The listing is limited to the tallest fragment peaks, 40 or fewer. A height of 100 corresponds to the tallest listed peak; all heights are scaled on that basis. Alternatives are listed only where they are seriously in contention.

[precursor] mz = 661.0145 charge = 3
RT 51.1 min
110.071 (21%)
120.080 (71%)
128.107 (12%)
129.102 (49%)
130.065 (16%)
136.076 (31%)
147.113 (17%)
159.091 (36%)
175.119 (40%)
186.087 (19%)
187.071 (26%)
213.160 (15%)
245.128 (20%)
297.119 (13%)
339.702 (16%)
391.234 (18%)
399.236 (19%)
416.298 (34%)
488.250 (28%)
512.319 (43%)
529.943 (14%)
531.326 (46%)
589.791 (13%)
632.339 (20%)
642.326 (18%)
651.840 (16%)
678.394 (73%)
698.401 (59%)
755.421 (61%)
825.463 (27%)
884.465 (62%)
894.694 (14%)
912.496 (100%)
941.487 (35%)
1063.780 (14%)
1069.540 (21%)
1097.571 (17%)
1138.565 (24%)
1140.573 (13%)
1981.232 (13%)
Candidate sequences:
1) RIELWGEGQSFFDIKR | very strong
Elemental formula: C91H137N25O25
Calculated monoisotopic mass: 1980.0217 Da
Mass error: -0.0 ppm
Intensity explained: 70%
Bond coverage: 12 of 15
Residues the ladder does not order: R1-E3, I14-K15
Peak labels:
110.071 (21%) [?]
120.080 (71%) [imm F]
128.107 (12%) [?]
129.102 (49%) [?]
130.065 (16%) [?]
136.076 (31%) [?]
147.113 (17%) [?]
159.091 (36%) [imm W]
175.119 (40%) [y1]
186.087 (19%) [internal GQ]
187.071 (26%) [internal GE]
213.160 (15%) [?]
245.128 (20%) [?]
297.119 (13%) [?]
339.702 (16%) [y5 2+]
391.234 (18%) [?]
399.236 (19%) [b3]
416.298 (34%) [y3]
488.250 (28%) [?]
512.319 (43%) [b4]
529.943 (14%) [?]
531.326 (46%) [y4]
589.791 (13%) [?]
632.339 (20%) [?]
642.326 (18%) [y11 2+]
651.840 (16%) [?]
678.394 (73%) [y5]
698.401 (59%) [b5]
755.421 (61%) [b6]
825.463 (27%) [y6]
884.465 (62%) [b7]
894.694 (14%) [?]
912.496 (100%) [y7]
941.487 (35%) [b8]
1063.780 (14%) [?]
1069.540 (21%) [b9]
1097.571 (17%) [y9]
1138.565 (24%) [b10-H2O]
1140.573 (13%) [?]
1981.232 (13%) [?]

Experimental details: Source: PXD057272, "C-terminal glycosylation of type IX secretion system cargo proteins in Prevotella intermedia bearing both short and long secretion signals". The specimen is from Prevotella intermedia ATCC 25611 = DSM 20706. Sample conditions: strain: ATCC 25611; medium: brain-heart infusion and tryptic soy broth with hemin, vitamin K and cysteine; time: 24 h growth. Proteolytic enzyme: trypsin. The experiment used Orbitrap Fusion Lumos as its mass spectrometer.